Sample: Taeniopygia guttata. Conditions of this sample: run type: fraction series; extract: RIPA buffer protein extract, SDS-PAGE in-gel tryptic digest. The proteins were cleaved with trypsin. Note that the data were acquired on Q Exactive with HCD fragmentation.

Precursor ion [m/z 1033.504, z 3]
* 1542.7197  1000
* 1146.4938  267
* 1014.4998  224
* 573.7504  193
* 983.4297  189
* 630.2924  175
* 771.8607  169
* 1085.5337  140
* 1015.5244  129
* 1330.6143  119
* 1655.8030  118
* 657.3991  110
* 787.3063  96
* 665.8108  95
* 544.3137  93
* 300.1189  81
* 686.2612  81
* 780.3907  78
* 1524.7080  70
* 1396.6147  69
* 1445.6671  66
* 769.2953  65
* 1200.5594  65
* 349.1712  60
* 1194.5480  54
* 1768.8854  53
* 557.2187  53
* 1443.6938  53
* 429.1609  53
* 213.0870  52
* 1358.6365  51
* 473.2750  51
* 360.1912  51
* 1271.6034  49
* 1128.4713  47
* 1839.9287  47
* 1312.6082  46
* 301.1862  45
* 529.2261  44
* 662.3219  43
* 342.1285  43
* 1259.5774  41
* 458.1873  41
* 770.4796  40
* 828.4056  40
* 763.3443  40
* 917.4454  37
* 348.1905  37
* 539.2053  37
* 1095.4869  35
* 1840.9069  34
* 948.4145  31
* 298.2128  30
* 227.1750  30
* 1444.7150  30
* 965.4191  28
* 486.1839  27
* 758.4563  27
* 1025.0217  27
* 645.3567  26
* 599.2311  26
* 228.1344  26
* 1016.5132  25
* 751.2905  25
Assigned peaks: 213.0870 [internal-PD] | 227.1750 [internal-LL] | 298.2128 [internal-LAL] | 300.1189 [b(3)] | 342.1285 [internal-PDE] | 348.1905 [internal-YLA] | 349.1712 [y(3)] | 360.1912 [internal-PVY] | 429.1609 [b(4)] | 458.1873 [a(5)] | 473.2750 [internal-PVYL] | 486.1839 [b(5)] | 529.2261 [a(6)] | 539.2053 [b(6)-H2O] | 544.3137 [internal-PVYLA] | 557.2187 [b(6)] | 599.2311 [internal-PDEGAE] | 657.3991 [internal-PVYLAL] | 686.2612 [b(7)] | 763.3443 [y(15)-NH3++] | 769.2953 [b(8)-H2O] | 771.8607 [y(15)++] | 780.3907 [y(7)] | 787.3063 [b(8)] | 828.4056 [y(16)++] | 917.4454 [y(8)] | 965.4191 [b(10)-H2O] | 983.4297 [b(10)] | 1014.4998 [y(9)] | 1085.5337 [y(10)] | 1128.4713 [b(11)-H2O] | 1146.4938 [b(11)] | 1200.5594 [y(11)] | 1259.5774 [b(12)] | 1271.6034 [y(12)] | 1312.6082 [b(13)-H2O] | 1330.6143 [b(13)] | 1358.6365 [y(13)] | 1443.6938 [b(14)] | 1445.6671 [y(14)] | 1524.7080 [y(15)-H2O] | 1542.7197 [y(15)] | 1655.8030 [y(16)] | 1768.8854 [y(17)] | 1839.9287 [y(18)]
First choice: SPDEGAETPVYLALLPSSADAPHGQFVSDK, good; or PSDEGAETPVYLALLPSSADAPHGQFVSDK, speculative
These differ by one swap of neighbours.
PTMs: none; Theoretical neutral mass: 3097.4880 Da; Explained intensity: 79%; Source protein: carbonyl reductase (NADPH) (CBR1, A0A674H2G8); Protein positions: 242-271